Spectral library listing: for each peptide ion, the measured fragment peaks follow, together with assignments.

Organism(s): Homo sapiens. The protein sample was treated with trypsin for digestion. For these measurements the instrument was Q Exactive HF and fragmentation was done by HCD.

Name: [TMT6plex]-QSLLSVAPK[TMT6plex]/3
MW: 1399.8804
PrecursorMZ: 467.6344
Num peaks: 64
110.072 10
120.081 11
136.076 4
141.102 4
143.118 2
159.113 8 int. SV-CO
173.150 3
175.043 4
175.119 3
176.160 3
183.113 5 int. SL-H2O
186.153 2
187.108 4 int. SV
188.160 2
201.124 3 int. SL
214.129 4
222.642 4
230.170 47 intact tag
230.177 8
237.168 29 y2++
247.197 2
248.181 2
256.673 2
261.181 2
265.678 5
313.244 2
330.234 5 a1
331.254 2
345.197 3
358.229 20 b1
375.272 2
376.276 63 y1
379.734 3
384.296 13
386.260 3
400.283 5
416.234 3
417.266 6 a2
427.250 10 b2-H2O
444.257 2
445.261 55 b2
471.313 3
472.326 4
473.328 100 y2
497.379 4
499.351 6
521.356 4
526.354 2 y3-H2O
529.318 2
530.350 17 a3
540.334 7 b3-H2O
544.366 10 y3
557.341 2
558.345 62 b3
571.341 4
612.434 2
643.433 5 y4
669.457 3
671.429 34 b4
730.466 7 y5
739.449 2
740.450 52 b5-H2O
758.461 31 b5
839.518 3 b6-H2O
Confidence in the match: 99%

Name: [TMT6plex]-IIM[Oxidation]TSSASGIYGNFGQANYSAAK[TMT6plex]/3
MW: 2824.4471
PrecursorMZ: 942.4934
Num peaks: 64
110.072 16
120.081 34 imm F
136.076 73 imm Y
172.072 9 int. GN
186.087 16 int. GQ
208.172 10
221.092 10 int. YG
230.170 99 intact tag
230.176 11
234.124 9 int. NF-CO
262.119 11 int. NF
278.113 8 int. NY
302.191 9
315.259 26 a1
319.140 10 int. GNF
331.140 10
333.156 8 int. FGQ
335.135 20 int. YGN
343.254 45 b1
352.714 10
359.135 12
376.276 86 y1
387.225 15
412.730 7
421.736 10
428.343 20 a2
430.741 7
447.313 78 y2
456.338 49 b2
482.203 9 int. YGNF
518.350 56 y3
538.286 7
539.376 18 b3-CH4SO
569.426 9
603.374 22 b3
605.382 100 y4
640.423 11 b4-CH4SO
697.483 16
704.421 21 b4
727.456 13 b5-CH4SO
768.445 49 y5
791.453 21 b5
796.476 9
814.487 15 b6-CH4SO
860.476 13 b6-H2O
865.462 7 y6-NH3
867.515 11
878.486 21 b6
882.488 42 y6
885.524 16 b7-CH4SO
949.522 24 b7
953.525 44 y7
972.556 19 b8-CH4SO
1011.567 18
1029.578 33 b9-CH4SO
1036.555 17 b8
1075.565 18 b9-H2O
1093.576 59 b9
1114.667 11
1121.580 7 y9-NH3
1138.606 22 y9
1142.662 19 b10-CH4SO
1178.665 10 a10
1206.660 22 b10
Confidence in the match: 99%

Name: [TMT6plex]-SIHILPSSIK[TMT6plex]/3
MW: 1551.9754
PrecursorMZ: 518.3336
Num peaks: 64
110.072 81 imm H
120.081 6
136.076 2
157.097 9 int. PS-CO
159.092 5
167.082 5 int. PS-H2O
173.129 2
173.150 5
175.156 2
185.092 7 int. PS
185.127 3
186.153 4
188.160 4
222.157 3
229.167 2
230.170 59 intact tag
230.177 10
248.181 7
248.187 3
254.114 8 int. PSS-H2O
270.179 14
272.124 4 int. PSS
284.176 42 b3++
304.368 2
317.202 24 b1
326.721 2
333.215 7
340.718 3 b4++
343.261 6
361.210 16
375.273 2
376.276 54 y1
384.296 2
402.291 18 a2
412.275 5 b2-H2O
429.283 3
430.286 91 b2
442.329 2
480.255 2
489.360 24 y2
506.324 3
523.357 2
539.351 27 a3
547.290 12
566.343 5
567.345 100 b3
576.392 21 y3
632.380 2
645.414 3 y4-H2O
652.435 6 a4
660.373 5
663.424 32 y4
673.409 4
675.441 12
678.385 2
680.429 11 b4
742.468 2 y5-H2O
760.477 33 y5
806.480 4
873.560 2 y6
877.519 8
878.518 11
880.526 5
881.523 19
Confidence in the match: 99%

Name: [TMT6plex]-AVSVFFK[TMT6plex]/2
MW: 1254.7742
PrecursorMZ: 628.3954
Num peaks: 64
110.072 7
110.658 2
120.081 10 imm F
125.766 2
155.126 4
159.125 2
173.150 10
176.166 3
186.153 13
187.108 3 int. VS
188.160 4
188.166 2
208.115 8
208.121 7
222.157 8
229.167 4
229.173 2
229.186 2
230.170 100 intact tag
230.177 18
248.181 5
268.166 4
273.212 30 a1
273.219 4
300.204 3
301.207 56 b1
315.179 3
333.189 2
334.176 4 int. SVF
343.254 2
369.226 6
372.281 14 a2
376.276 27 y1
400.276 28 b2
414.297 5
457.298 2
457.336 3
459.313 4 a3
469.297 11 b3-H2O
487.308 49 b3
516.294 5
523.344 29 y2
529.322 62
540.371 2
556.367 2
558.382 13 a4
568.366 10 b4-H2O
586.377 27 b4
600.396 3
670.413 31 y3
702.394 2
705.451 7 a5
733.445 21 b5
769.482 9 y4
852.518 5 a6
856.514 17 y5
880.514 5 b6
898.529 2
947.546 2
955.582 9 y6
1026.622 5
1083.643 2
1097.661 5
1101.663 33
Confidence in the match: 99%

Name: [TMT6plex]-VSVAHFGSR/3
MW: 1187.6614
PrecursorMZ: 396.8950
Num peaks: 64
110.072 100 imm H
112.087 3 imm R-NH3
115.087 4
116.071 4
120.081 21 imm F
158.092 11 y1-NH3
169.134 5
175.119 16 y1
176.166 3
185.127 3
205.097 3 int. FG
208.721 5
209.103 4 int. AH
230.170 22 intact tag
230.177 11
245.125 4 y2-NH3
248.181 4
248.187 6
257.140 5 int. HF-CO
280.870 3
284.135 3
285.135 6 int. HF
298.231 3
301.243 8 a1
302.145 5 y3-NH3
302.154 4 y5++
307.243 3
310.568 12
319.173 14 y3
325.904 12
329.238 16 b1
348.263 6
357.775 9
363.598 12
372.274 26
376.276 5
377.270 4
386.283 5
388.275 4 a2
415.297 4
416.271 46 b2
442.329 3
442.825 4
448.230 3 y4-H2O
449.214 5 y4-NH3
456.337 22
465.349 5
465.828 10
466.241 33 y4
470.335 10
473.329 4
487.344 15 a3
497.328 7 b3-H2O
515.339 27 b3
515.362 10
516.350 3
558.381 4 a4
586.377 23 b4
603.300 5 y5
674.338 3 y6
753.537 3
781.530 3
871.584 6
873.561 4
Confidence in the match: 99%

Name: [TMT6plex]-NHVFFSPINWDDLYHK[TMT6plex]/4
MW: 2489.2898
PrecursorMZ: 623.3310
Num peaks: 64
110.072 28 imm H
120.081 49 imm F
136.076 10 imm Y
157.097 5 int. SP-CO
159.092 10 imm W
183.149 20 int. PI-CO
185.092 5 int. SP
211.144 7 int. PI
227.142 18
230.170 34 intact tag
230.177 9
235.108 3 int. FS
241.140 21 b2++
257.171 11 y2++
267.149 6
273.135 10 int. NW-CO
276.676 5
280.166 3
284.103 3
290.674 17 b3++
301.130 9 int. NW
316.218 5 a1
325.187 11 int. PIN
338.703 3 y3++
344.213 32 b1
350.210 3
364.208 8 b4++
376.276 42 y1
384.296 5
400.114 3
417.140 3 int. WDD
433.297 9
453.277 28 a2
464.246 3 b2-NH3
472.253 4 b6-H2O++
472.304 4
480.269 3
481.272 100 b2
513.290 2
513.335 38 y2
514.157 3
531.183 4 int. NWDD
531.365 4
552.345 6 a3
580.341 25 b3
603.312 2 y7++
603.344 4
603.404 3
612.355 4
660.332 3 y8++
676.398 20 y3
699.413 2 a4
716.426 4
725.441 2
727.409 9 b4
775.489 3
782.461 12
789.482 7 y4
874.478 3 b5
895.546 6
904.505 5 y5
1019.536 8 y6
1088.654 16
1205.614 4 y7
Confidence in the match: 99%